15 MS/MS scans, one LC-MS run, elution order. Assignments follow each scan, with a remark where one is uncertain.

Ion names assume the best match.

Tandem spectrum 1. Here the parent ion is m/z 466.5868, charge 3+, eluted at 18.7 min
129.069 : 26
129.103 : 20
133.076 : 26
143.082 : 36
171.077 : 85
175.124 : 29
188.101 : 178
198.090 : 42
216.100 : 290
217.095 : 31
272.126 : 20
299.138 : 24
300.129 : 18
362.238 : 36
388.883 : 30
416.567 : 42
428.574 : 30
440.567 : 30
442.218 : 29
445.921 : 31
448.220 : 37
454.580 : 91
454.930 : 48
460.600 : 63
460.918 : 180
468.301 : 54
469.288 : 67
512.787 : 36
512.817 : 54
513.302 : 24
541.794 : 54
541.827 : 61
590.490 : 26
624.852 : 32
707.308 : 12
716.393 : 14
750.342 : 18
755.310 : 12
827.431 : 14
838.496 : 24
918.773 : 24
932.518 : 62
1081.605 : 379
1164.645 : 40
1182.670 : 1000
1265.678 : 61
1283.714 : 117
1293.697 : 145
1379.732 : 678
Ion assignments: 175.124 y1, 468.301 y4, 362.238 y6++, 838.496 y7, 469.288 y8++, 1182.670 y11, 1283.714 y12, 428.574 y12+++, 216.100 b2, 1164.645 y11-H2O, 198.090 b2-H2O, 299.138 b3-H2O, 460.918 parent-NH3+++
Sequence: NTTGSVDRVPVPR
Confidence: confident, 99%
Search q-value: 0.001

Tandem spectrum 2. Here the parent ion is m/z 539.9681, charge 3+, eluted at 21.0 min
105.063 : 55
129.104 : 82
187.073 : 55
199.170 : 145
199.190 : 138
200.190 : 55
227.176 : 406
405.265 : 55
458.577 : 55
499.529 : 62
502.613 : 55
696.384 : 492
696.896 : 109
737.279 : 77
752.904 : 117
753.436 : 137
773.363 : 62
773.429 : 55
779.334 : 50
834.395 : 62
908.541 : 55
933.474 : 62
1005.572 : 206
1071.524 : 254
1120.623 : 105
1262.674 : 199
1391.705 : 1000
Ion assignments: 908.541 y7, 1005.572 y8, 1120.623 y9, 1262.674 y11, 1391.705 y12, 752.904 y13++, 227.176 b2
Sequence: LLEAADPVKNYTRK
Confidence: probable, 90%
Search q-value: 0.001

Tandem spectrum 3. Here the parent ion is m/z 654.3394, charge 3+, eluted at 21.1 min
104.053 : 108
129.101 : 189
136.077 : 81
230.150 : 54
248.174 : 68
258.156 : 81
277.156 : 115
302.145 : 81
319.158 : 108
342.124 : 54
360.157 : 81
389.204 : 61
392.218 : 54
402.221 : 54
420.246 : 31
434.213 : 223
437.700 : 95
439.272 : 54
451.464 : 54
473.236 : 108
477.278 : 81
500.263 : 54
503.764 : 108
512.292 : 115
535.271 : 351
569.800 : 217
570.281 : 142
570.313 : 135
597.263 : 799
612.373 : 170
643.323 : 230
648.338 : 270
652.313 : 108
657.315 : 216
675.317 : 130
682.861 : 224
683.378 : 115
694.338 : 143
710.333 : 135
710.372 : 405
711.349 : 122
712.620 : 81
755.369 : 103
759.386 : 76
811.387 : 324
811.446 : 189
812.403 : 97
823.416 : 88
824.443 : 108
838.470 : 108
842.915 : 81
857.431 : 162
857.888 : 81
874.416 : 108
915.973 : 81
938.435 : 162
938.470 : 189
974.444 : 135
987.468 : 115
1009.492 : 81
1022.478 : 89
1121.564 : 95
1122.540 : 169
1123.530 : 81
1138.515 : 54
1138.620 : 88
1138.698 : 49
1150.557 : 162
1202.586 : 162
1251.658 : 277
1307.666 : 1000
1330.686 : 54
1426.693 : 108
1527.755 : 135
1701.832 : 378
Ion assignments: 597.263 y5, 710.333 y6, 823.416 y7, 938.470 y8, 1009.492 y9, 1123.530 y10, 675.317 y12++, 612.373 b6, 838.470 b8, 512.292 b10++, 569.800 b11++, 1251.658 b12, 302.145 y3-NH3, 1701.832 y16-H2O, 503.764 b10-NH3++, 1121.564 b11-NH3, 648.338 parent-H2O+++, 136.077 imm Y
Sequence: KLKGNAPENADILYDSGR
Confidence: probable, 90%
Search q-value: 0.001

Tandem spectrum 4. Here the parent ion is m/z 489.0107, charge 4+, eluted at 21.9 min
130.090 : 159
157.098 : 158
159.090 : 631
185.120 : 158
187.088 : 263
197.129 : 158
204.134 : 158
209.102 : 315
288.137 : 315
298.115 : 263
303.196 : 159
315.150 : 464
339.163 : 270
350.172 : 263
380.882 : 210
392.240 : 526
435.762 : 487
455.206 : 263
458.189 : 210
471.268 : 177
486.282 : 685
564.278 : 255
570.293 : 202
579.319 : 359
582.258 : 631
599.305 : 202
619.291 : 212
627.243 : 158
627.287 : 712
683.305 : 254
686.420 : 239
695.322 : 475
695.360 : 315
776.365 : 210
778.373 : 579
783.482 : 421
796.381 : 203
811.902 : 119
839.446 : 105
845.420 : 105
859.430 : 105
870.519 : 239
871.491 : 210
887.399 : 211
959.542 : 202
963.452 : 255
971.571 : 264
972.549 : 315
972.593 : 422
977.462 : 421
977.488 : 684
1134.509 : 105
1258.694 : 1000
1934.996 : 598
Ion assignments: 686.420 y7, 783.482 y8, 392.240 y8++, 870.519 y9, 435.762 y9++, 971.571 y10, 486.282 y10++, 579.319 y11++, 1258.694 y12, 209.102 b2, 582.258 b6, 695.360 b7, 796.381 b8, 776.365 b16++, 778.373 b8-H2O, 159.090 imm W
Sequence: AHQGSTLTWTSPGGAVVRK
Confidence: probable, 90%
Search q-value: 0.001

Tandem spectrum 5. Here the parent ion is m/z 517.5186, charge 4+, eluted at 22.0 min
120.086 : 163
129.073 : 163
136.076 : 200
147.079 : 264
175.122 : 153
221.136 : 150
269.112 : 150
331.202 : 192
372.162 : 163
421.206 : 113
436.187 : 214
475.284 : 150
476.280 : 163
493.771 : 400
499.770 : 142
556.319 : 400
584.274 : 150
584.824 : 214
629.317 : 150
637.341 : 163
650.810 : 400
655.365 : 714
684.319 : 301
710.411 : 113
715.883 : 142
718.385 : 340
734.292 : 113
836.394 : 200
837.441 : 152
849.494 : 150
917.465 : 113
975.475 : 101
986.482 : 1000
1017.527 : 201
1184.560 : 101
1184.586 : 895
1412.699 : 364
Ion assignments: 175.122 y1, 637.341 y5, 1184.586 y11, 1412.699 y13, 556.319 b6, 715.883 b15++, 584.274 y11-NH3++, 147.079 a2, 136.076 imm Y
Sequence: SSGKPVVLDPNHGAAYEGIR
Confidence: probable, 90%
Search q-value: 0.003

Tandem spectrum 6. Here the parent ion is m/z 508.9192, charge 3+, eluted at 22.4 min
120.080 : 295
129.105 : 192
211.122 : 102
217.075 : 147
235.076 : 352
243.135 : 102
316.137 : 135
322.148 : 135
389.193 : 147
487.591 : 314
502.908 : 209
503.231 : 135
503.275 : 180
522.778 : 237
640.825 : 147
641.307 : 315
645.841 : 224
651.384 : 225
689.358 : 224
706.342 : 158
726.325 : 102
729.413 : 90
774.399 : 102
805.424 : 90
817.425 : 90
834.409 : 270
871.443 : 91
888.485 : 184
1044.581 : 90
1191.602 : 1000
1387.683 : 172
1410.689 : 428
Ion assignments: 522.778 y9++, 1191.602 y10, 645.841 y11++, 689.358 y12++, 235.076 b2, 871.443 y7-NH3, 316.137 b3-H2O, 487.591 parent-CH4SO+++, 502.908 parent-H2O+++, 120.080 imm F
Sequence: M[Oxidation]SVFGVDENNKIR
Confidence: probable, 90%
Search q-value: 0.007

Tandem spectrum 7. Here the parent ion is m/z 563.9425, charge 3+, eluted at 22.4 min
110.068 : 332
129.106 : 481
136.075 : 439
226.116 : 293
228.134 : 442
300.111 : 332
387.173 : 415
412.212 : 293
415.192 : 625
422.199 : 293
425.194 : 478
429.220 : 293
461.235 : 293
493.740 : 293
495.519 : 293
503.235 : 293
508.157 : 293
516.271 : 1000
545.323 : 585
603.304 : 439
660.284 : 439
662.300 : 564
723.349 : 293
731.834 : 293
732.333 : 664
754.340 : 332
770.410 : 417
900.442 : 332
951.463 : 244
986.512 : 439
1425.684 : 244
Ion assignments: 516.271 y4, 603.304 y5, 228.134 b2, 770.410 b7, 429.220 b8++, 493.740 b9++, 723.349 y13-NH3++
Sequence: NLEKDVASETSGHFR
Confidence: probable, 90%
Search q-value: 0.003

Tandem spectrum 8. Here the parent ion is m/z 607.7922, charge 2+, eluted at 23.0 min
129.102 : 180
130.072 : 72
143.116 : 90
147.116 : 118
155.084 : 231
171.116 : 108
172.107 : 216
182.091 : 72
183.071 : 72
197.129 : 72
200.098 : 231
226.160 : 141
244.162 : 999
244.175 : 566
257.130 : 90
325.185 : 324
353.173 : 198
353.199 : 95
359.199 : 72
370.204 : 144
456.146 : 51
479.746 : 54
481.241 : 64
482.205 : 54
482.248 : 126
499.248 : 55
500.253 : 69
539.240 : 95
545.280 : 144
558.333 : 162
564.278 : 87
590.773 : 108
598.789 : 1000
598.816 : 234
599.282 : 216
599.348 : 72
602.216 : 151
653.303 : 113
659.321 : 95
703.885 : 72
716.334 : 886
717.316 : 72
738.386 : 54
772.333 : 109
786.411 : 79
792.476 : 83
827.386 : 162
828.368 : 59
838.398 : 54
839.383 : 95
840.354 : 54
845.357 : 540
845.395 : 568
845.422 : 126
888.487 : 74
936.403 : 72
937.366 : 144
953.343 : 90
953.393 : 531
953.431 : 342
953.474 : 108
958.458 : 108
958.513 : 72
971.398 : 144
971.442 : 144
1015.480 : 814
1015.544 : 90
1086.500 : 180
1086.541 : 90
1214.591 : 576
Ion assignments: 244.162 y2, 359.199 y3, 545.280 y4, 659.321 y5, 716.334 y6, 845.395 y7, 958.458 y8, 1015.480 y9, 1086.541 y10, 370.204 b4, 499.248 b5, 129.102 y1-H2O, 828.368 y7-NH3, 182.091 b2-H2O, 481.241 b5-H2O, 539.240 b6-NH3, 838.398 b8-H2O, 839.383 b8-NH3, 953.393 b9-H2O, 172.107 a2, 598.789 parent-H2O++, 599.282 parent-NH3++
Sequence: QAGLEGNWDPK
Confidence: confident, 99%
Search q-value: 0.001

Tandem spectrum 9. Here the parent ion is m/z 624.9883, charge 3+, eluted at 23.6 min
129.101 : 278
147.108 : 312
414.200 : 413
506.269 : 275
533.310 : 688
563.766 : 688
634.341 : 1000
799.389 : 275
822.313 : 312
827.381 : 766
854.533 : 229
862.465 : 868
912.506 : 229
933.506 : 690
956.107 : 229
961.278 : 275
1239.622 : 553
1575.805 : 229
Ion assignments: 533.310 y5, 634.341 y6, 862.465 y8, 933.506 y9, 827.381 b7, 414.200 b7++, 563.766 b10++, 1239.622 b11
Sequence: TTEKTEHLADLTTSLGR
Confidence: probable, 90%
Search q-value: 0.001

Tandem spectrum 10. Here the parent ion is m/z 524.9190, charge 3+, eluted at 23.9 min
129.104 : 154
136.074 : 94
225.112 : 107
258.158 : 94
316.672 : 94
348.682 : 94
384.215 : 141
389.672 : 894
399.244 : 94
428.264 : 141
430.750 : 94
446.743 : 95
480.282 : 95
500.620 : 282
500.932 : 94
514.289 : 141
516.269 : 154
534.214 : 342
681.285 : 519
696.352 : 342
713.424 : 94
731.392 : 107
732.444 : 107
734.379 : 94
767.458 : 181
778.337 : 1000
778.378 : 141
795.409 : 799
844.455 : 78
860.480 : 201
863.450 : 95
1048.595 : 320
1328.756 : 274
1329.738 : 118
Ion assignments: 534.214 y4, 681.285 y5, 778.337 y6, 389.672 y6++, 696.352 b7, 348.682 b7++, 795.409 b8, 446.743 b9++
Sequence: M[Oxidation]VLHAAGVPFDDER
Confidence: probable, 90%
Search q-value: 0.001

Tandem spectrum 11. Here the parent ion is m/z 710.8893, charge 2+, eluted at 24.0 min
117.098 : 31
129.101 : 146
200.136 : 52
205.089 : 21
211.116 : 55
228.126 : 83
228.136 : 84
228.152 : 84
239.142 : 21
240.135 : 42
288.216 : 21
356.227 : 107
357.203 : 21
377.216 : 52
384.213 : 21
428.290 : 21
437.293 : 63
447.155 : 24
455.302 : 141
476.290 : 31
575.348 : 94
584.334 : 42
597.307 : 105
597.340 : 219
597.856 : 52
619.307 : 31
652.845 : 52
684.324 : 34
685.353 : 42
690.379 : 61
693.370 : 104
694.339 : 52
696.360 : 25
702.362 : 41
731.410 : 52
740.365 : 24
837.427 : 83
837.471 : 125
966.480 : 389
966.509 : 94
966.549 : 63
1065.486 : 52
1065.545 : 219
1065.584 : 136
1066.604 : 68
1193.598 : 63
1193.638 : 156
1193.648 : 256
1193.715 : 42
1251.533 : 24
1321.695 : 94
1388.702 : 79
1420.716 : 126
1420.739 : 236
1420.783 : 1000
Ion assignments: 377.216 y3, 476.290 y4, 575.348 y5, 690.379 y6, 966.480 y8, 1065.545 y9, 1193.648 y10, 597.340 y10++, 1321.695 y11, 228.136 b2, 356.227 b3, 455.302 b4, 584.334 b5, 731.410 b6, 652.845 y11-NH3++, 437.293 b4-H2O, 357.203 b6-H2O++, 200.136 a2, 1420.783 parent
Sequence: VQKVEFDVVTTR
Confidence: confident, 99%
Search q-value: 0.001

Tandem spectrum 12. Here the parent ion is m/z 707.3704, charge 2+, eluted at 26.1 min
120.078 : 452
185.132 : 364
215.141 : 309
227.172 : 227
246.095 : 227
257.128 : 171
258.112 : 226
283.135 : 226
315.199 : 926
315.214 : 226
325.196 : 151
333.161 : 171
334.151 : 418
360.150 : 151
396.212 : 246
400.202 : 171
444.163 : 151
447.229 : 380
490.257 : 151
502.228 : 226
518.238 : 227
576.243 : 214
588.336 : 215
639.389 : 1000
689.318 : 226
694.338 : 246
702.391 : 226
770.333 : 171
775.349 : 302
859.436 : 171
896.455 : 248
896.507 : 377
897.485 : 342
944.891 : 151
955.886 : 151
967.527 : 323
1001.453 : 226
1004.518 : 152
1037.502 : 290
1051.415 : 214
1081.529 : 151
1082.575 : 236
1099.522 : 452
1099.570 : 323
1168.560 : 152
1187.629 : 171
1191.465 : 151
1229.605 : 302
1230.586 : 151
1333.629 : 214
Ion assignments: 315.199 y3, 639.389 y6, 967.527 y9, 1229.605 y11, 447.229 b4, 775.349 b7, 1099.522 b10, 1081.529 b10-H2O, 120.078 imm F
Sequence: ALFDAEQPQVPAK
Confidence: likely, 80%
Runners-up: anything else (unlikely, 20%)

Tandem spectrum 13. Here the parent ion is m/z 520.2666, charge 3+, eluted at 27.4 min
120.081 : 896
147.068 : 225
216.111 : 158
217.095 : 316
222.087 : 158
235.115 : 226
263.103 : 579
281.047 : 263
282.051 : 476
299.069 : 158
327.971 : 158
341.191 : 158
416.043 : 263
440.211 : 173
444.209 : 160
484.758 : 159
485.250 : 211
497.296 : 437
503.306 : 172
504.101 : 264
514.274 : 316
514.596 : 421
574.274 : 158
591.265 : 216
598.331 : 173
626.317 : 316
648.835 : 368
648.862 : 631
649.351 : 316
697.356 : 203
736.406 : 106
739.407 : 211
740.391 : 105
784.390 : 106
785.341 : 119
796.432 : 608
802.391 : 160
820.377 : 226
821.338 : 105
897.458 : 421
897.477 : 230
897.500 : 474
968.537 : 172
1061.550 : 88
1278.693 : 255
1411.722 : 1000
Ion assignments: 341.191 y3, 626.317 y6, 739.407 y7, 796.432 y8, 897.477 y9, 484.758 y10++, 598.331 y12++, 1411.722 y14, 263.103 b2, 820.377 b8, 1278.693 y13-H2O, 697.356 y14-H2O++, 514.596 parent-NH3+++, 444.209 DTNL internal, 120.081 imm F
Sequence: FDTNLATGLEGVGHK
Confidence: confident, 99%
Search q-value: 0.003

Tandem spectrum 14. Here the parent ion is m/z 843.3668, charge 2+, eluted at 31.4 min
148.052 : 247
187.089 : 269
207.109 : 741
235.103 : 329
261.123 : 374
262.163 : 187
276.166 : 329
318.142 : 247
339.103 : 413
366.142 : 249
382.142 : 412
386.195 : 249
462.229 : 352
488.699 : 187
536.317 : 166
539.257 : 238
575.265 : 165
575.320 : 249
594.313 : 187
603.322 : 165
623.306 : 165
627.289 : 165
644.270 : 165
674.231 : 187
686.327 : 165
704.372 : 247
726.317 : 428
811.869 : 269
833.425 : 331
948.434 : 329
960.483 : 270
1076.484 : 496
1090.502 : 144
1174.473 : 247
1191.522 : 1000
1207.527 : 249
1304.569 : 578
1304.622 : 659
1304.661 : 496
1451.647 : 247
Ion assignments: 462.229 y3, 575.320 y4, 704.372 y5, 948.434 y7, 1076.484 y8, 1191.522 y9, 1304.622 y10, 1451.647 y11, 726.317 y11++, 235.103 b2, 382.142 b3, 1174.473 y9-NH3, 207.109 a2
Sequence: AYM[Oxidation]LDQDEELWEK
Confidence: confident, 99%
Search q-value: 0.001

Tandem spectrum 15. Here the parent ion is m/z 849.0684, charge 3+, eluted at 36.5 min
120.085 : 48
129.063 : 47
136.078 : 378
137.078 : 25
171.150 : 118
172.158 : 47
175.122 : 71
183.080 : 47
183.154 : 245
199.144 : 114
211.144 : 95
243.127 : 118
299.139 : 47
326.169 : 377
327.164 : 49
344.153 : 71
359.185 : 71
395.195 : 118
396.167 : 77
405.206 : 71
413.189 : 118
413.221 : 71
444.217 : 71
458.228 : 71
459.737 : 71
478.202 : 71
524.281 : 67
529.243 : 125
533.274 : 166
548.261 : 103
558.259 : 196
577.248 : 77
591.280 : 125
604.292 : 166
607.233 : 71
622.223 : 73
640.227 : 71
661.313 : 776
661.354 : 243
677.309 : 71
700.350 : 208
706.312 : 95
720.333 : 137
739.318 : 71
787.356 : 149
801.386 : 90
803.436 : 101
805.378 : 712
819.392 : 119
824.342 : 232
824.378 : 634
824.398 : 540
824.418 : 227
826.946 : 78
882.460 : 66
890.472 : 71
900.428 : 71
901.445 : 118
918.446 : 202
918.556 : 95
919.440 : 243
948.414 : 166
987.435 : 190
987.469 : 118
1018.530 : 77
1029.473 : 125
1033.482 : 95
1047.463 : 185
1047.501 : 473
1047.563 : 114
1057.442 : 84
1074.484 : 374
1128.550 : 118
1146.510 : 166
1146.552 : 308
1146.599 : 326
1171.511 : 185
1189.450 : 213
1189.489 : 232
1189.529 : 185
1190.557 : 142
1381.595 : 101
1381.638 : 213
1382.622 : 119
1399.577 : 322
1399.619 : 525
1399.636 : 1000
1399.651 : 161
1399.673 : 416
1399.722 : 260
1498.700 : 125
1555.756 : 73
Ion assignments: 175.122 y1, 405.206 y3, 533.274 y4, 824.398 y7, 987.469 y8, 1074.484 y9, 1189.529 y10, 1399.651 y12, 1498.700 y13, 199.144 b2, 677.309 b6, 805.378 b8, 918.446 b9, 1047.501 b10, 1146.552 b11, 1057.442 y9-NH3, 529.243 y9-NH3++, 1171.511 y10-H2O, 1381.638 y12-H2O, 1382.622 y12-NH3, 787.356 b8-H2O, 900.428 b9-H2O, 1029.473 b10-H2O, 1128.550 b11-H2O, 171.150 a2, 326.169 EVP internal, 136.078 imm Y
Sequence: VVEDSFGAIEVPLDSYYGAQTER
Confidence: confident, 99%
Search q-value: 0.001

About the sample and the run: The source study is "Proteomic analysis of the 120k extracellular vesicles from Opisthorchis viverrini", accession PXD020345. Biological source: Opisthorchis viverrini. Sample conditions: material: 120k extracellular vesicles from adult worm excretory/secretory products; medium: RPMI 1640 with 1% glucose; extract: surface peptides (trypsin shaving). The digestion used trypsin. Source instrument: TripleTOF 6600.